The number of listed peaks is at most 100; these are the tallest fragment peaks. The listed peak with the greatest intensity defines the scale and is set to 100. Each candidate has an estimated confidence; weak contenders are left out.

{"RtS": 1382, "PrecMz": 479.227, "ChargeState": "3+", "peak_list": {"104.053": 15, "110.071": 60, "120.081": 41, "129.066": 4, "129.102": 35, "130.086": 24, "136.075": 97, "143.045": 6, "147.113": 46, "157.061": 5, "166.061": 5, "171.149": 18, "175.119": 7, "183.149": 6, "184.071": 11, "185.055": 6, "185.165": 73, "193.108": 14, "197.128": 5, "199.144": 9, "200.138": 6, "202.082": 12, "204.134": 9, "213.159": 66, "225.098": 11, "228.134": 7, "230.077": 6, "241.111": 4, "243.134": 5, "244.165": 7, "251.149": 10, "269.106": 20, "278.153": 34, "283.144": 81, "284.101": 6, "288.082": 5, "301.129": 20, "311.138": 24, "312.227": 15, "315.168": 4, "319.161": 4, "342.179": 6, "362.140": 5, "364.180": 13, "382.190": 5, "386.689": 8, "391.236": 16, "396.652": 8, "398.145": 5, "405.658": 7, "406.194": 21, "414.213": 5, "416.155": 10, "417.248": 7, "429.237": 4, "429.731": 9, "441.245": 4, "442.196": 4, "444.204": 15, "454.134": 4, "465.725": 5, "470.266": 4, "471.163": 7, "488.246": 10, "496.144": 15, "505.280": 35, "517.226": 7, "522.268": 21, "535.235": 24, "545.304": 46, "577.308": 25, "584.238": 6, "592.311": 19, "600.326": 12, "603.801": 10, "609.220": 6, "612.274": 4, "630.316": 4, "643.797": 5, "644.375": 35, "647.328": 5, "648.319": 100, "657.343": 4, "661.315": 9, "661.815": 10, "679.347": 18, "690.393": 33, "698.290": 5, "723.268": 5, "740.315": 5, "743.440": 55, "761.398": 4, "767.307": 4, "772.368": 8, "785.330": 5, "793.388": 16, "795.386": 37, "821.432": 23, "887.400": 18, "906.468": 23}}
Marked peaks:
104.053,M immonium
110.071,H immonium
129.102,y1-H2O
130.086,y1-NH3
136.075,Y immonium
147.113,y1
202.082,a2
230.077,b2
278.153,y2
315.168,int LNS
391.236,y3
414.213,int YHL
416.155,int DYH
505.280,y4
522.268,y9^2+
592.311,y5
603.801,y10^2+
661.315,y11^2+
661.815,y11^2+ isotope
679.347,y6
793.388,y7
906.468,y8
Possible identities: {"NDYHLNSSNLMK": 0.99}
Explained intensity: 31%
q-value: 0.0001
Organism: Nezara viridula
Neutral mass: 1434.659 Da
Probable second peptide in the scan: HMLPTGFR, 2+, precursor 479.75. Ions: y1 175.119, b2 269.106, b3 382.190, y5 577.308, y6 690.393, y7 821.432

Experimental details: Sampled organism(s): Nezara viridula. The proteins had been digested by trypsin. Data acquired on Q Exactive Plus.